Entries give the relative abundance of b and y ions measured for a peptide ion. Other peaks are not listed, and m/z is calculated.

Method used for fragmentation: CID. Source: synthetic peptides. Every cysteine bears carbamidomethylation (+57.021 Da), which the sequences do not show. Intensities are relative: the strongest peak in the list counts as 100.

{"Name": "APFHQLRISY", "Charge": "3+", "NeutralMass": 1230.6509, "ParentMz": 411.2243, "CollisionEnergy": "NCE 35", "mass_to_charge": [169.097, 182.081, 227.116, 269.113, 291.145, 316.166, 326.195, 347.687, 382.197, 390.224, 425.738, 453.224, 458.754, 482.280, 525.796, 532.288, 538.298, 580.814, 581.283, 651.382, 694.367, 779.441, 850.468, 916.500, 1063.568], "height": [6, 13, 3, 5, 2, 1, 1, 1, 7, 6, 4, 4, 6, 6, 33, 100, 4, 60, 36, 3, 1, 3, 1, 1, 1], "ann": ["b2", "y1", "b4++", "y2", "b5++", "b3", "y5++", "b6++", "y3", "y6++", "b7++", "b4", "y7++", "b8++", "b9++", "y8++", "y4", "y9++", "b5", "y5", "b6", "y6", "b7", "y7", "y8"]}

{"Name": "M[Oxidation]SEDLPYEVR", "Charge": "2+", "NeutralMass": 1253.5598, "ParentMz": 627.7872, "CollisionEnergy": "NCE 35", "mass_to_charge": [175.119, 235.075, 274.187, 332.177, 364.117, 388.719, 403.230, 446.232, 479.144, 554.269, 566.293, 592.228, 663.346, 689.281, 776.430, 852.344, 891.457, 981.387, 1020.500, 1080.455, 1107.532], "height": [1, 7, 6, 1, 7, 1, 4, 1, 12, 1, 4, 26, 100, 1, 17, 1, 22, 3, 11, 3, 2], "ann": ["y1", "b2", "y2", "y5++", "b3", "y6++", "y3", "y7++", "b4", "y9++", "y4", "b5", "y5", "b6", "y6", "b7", "y7", "b8", "y8", "b9", "y9"]}

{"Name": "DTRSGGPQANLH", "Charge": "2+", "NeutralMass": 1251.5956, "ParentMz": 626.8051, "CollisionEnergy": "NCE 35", "mass_to_charge": [217.082, 269.161, 336.159, 340.180, 373.183, 383.204, 397.201, 400.188, 435.707, 454.241, 460.215, 492.728, 517.237, 549.270, 569.292, 574.258, 582.299, 671.311, 679.352, 736.374, 793.395, 799.369, 870.406, 880.427, 984.449, 1036.528, 1097.533], "height": [1, 2, 1, 1, 1, 1, 1, 1, 2, 3, 1, 4, 2, 6, 100, 5, 3, 1, 1, 2, 2, 3, 4, 2, 4, 1, 15], "ann": ["b2", "y2", "b7++", "y6++", "b3", "y3", "y8++", "b8++", "b9++", "y4", "b4", "b10++", "b5", "b11++", "y11++", "b6", "y5", "b7", "y6", "y7", "y8", "b8", "b9", "y9", "b10", "y10", "b11"]}

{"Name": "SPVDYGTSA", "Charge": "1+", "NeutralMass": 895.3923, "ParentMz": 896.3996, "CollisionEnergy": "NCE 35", "mass_to_charge": [278.135, 284.160, 335.156, 399.187, 498.219, 562.251, 613.246, 619.272, 712.315, 720.320, 807.352, 809.368], "height": [2, 6, 3, 25, 22, 63, 26, 26, 6, 100, 78, 4], "ann": ["y3", "b3", "y4", "b4", "y5", "b5", "y6", "b6", "y7", "b7", "b8", "y8"]}

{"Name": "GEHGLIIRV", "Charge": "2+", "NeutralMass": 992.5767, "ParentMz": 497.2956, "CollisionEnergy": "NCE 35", "mass_to_charge": [187.071, 274.187, 307.223, 324.130, 381.152, 387.271, 404.264, 438.756, 468.785, 494.236, 500.355, 607.320, 613.440, 670.461, 720.404, 807.520, 876.505], "height": [1, 5, 2, 10, 6, 9, 100, 18, 2, 1, 1, 5, 8, 38, 4, 3, 1], "ann": ["b2", "y2", "y5++", "b3", "b4", "y3", "y7++", "b8++", "y8++", "b5", "y4", "b6", "y5", "y6", "b7", "y7", "b8"]}

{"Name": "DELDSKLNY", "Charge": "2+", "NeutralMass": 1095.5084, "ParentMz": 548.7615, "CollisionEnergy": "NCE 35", "mass_to_charge": [182.081, 245.077, 269.155, 296.124, 358.161, 401.203, 409.208, 426.727, 458.225, 473.188, 491.248, 537.303, 560.220, 624.335, 688.315, 739.362, 801.399, 852.446, 915.442], "height": [45, 69, 1, 14, 32, 1, 11, 12, 59, 21, 5, 15, 9, 33, 6, 93, 22, 100, 62], "ann": ["y1", "b2", "y4++", "y2", "b3", "b7++", "y3", "y7++", "b8++", "b4", "y8++", "y4", "b5", "y5", "b6", "y6", "b7", "y7", "b8"]}

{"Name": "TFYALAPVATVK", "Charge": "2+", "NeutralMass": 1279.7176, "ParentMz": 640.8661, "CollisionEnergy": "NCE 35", "mass_to_charge": [246.181, 249.123, 307.697, 347.229, 399.758, 412.187, 418.266, 483.224, 516.808, 517.334, 590.342, 596.308, 614.387, 667.345, 685.424, 764.398, 798.508, 863.466, 869.545, 934.503, 1032.609, 1035.551, 1134.619, 1179.677], "height": [1, 20, 1, 3, 1, 23, 3, 25, 21, 21, 2, 43, 83, 37, 100, 1, 52, 3, 34, 4, 62, 3, 2, 1], "ann": ["y2", "b2", "y6++", "y3", "y8++", "b3", "y4", "b4", "y10++", "y5", "y11++", "b5", "y6", "b6", "y7", "b7", "y8", "b8", "y9", "b9", "y10", "b10", "b11", "y11"]}

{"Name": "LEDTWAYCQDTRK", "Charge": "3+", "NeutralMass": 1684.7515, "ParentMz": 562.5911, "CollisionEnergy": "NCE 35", "mass_to_charge": [152.111, 202.634, 243.134, 260.148, 303.214, 324.177, 358.161, 404.193, 404.262, 459.209, 485.724, 519.289, 521.243, 614.282, 645.288, 647.347, 664.806, 716.325, 722.320, 770.330, 786.841, 807.378, 879.388, 970.441, 1039.419, 1041.478, 1227.557, 1282.505, 1328.605], "height": [1, 1, 9, 1, 1, 1, 2, 1, 1, 1, 2, 1, 6, 4, 1, 1, 10, 1, 100, 1, 19, 1, 1, 1, 1, 1, 1, 1, 1], "ann": ["y2++", "y3++", "b2", "y4++", "y2", "y5++", "b3", "y6++", "y3", "b4", "y7++", "y4", "y8++", "y9++", "b5", "y5", "y10++", "b6", "y11++", "b12++", "y12++", "y6", "b7", "y7", "b8", "y8", "y9", "b10", "y10"]}

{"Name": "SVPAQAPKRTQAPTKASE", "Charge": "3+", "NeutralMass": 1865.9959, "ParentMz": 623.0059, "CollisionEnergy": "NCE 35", "mass_to_charge": [187.108, 235.092, 284.160, 306.130, 316.666, 355.198, 434.225, 468.275, 483.256, 535.272, 544.788, 554.293, 582.828, 608.836, 632.325, 651.346, 657.362, 692.881, 703.362, 717.397, 756.910, 779.441, 781.444, 792.429, 816.963, 840.955, 860.479, 890.489, 932.468, 1036.590, 1088.569, 1216.664, 1235.686, 1313.717], "height": [1, 1, 1, 1, 1, 1, 1, 1, 1, 1, 2, 1, 1, 1, 1, 1, 15, 11, 1, 1, 7, 1, 2, 7, 3, 100, 1, 1, 1, 1, 1, 1, 1, 1], "ann": ["b2", "y2", "b3", "y3", "y6++", "b4", "y4", "b9++", "b5", "y5", "y10++", "b6", "b11++", "y11++", "y6", "b7", "y12++", "y13++", "y7", "b14++", "y14++", "b8", "b15++", "y15++", "b16++", "y16++", "b17++", "y17++", "y9", "b10", "y10", "y11", "b12", "y12"]}

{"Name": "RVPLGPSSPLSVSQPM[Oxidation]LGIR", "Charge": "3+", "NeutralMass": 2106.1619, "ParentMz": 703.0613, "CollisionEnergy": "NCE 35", "mass_to_charge": [256.177, 262.171, 288.203, 303.176, 310.698, 345.224, 351.702, 353.230, 354.214, 397.730, 415.731, 446.256, 458.309, 459.247, 466.314, 502.798, 508.781, 523.335, 552.298, 595.848, 605.344, 608.840, 620.388, 639.364, 657.366, 703.394, 707.420, 744.398, 751.920, 792.924, 794.452, 821.435, 825.438, 830.455, 877.977, 881.980, 891.505, 910.490, 917.487, 926.503, 967.032, 976.038, 1004.589, 1016.556, 1091.621, 1103.588, 1190.689, 1216.672, 1277.721, 1313.725, 1400.757, 1405.780, 1487.789], "height": [3, 1, 2, 1, 1, 7, 19, 2, 1, 1, 2, 2, 6, 7, 5, 6, 4, 4, 3, 38, 2, 1, 2, 100, 14, 1, 2, 1, 2, 2, 14, 4, 9, 26, 1, 17, 1, 7, 52, 7, 51, 1, 9, 6, 5, 5, 8, 1, 2, 1, 1, 7, 1], "ann": ["b2", "b5++", "y2", "y5++", "b6++", "y3", "y6++", "b3", "b7++", "b8++", "y7++", "b9++", "y4", "y8++", "b4", "b10++", "y9++", "b5", "y10++", "b12++", "y5", "y11++", "b6", "b13++", "y12++", "b14++", "b7", "y14++", "b15++", "y15++", "b8", "y16++", "b16++", "y7", "y17++", "b17++", "b9", "b18++", "y8", "y18++", "b19++", "y19++", "b10", "y9", "b11", "y10", "b12", "y11", "b13", "y12", "y13", "b14", "y14"]}

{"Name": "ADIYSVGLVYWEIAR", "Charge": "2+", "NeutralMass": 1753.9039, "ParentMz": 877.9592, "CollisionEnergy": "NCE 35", "mass_to_charge": [246.156, 300.155, 359.240, 463.219, 488.283, 525.293, 550.251, 603.338, 646.854, 649.319, 674.362, 706.341, 728.385, 784.927, 819.425, 837.425, 842.441, 918.493, 936.494, 1049.578, 1081.556, 1106.599, 1205.668, 1267.636, 1292.700, 1396.678, 1455.763, 1509.762, 1568.847, 1580.800], "height": [1, 2, 8, 5, 19, 4, 4, 5, 2, 14, 34, 8, 18, 5, 23, 100, 8, 23, 62, 26, 16, 96, 16, 15, 19, 10, 3, 8, 1, 8], "ann": ["y2", "b3", "y3", "b4", "y4", "y8++", "b5", "y10++", "y11++", "b6", "y5", "b7", "y12++", "y13++", "b8", "y6", "y14++", "b9", "y7", "y8", "b10", "y9", "y10", "b11", "y11", "b12", "y12", "b13", "y13", "b14"]}

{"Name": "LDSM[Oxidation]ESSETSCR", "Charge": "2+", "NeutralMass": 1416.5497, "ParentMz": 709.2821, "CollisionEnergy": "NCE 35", "mass_to_charge": [229.118, 316.150, 335.150, 370.156, 422.182, 463.186, 478.193, 523.229, 551.711, 592.228, 595.227, 652.272, 652.740, 679.260, 739.304, 766.292, 826.336, 895.335, 955.379, 996.383, 1083.415, 1102.414, 1189.446, 1243.445, 1304.473], "height": [3, 4, 15, 1, 46, 7, 1, 70, 10, 23, 98, 41, 41, 15, 61, 6, 100, 17, 66, 13, 4, 10, 13, 3, 4], "ann": ["b2", "b3", "y2", "y6++", "y3", "b4", "y8++", "y4", "y9++", "b5", "y10++", "y5", "y11++", "b6", "y6", "b7", "y7", "b8", "y8", "b9", "b10", "y9", "y10", "b11", "y11"]}